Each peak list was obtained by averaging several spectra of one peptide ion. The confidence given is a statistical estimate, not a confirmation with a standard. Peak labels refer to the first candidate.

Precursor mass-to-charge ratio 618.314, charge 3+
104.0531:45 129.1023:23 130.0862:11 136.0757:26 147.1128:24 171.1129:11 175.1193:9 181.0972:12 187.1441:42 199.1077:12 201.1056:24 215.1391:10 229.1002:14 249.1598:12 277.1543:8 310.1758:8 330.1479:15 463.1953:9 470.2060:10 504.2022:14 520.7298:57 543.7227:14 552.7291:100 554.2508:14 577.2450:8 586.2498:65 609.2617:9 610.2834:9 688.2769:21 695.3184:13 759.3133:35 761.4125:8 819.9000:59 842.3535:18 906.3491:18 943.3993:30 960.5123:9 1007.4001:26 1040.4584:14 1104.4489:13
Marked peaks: y1 (175.1193) | y15^2+ (819.9000) | b2 (215.1391) | b13-H2O^2+ (695.3184) | a2 (187.1441)
Likeliest peptide: TLGEEHRAAEQANLASR (possible)

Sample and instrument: The biological material was derived from Escherichia coli. Spectra were acquired by HCD fragmentation.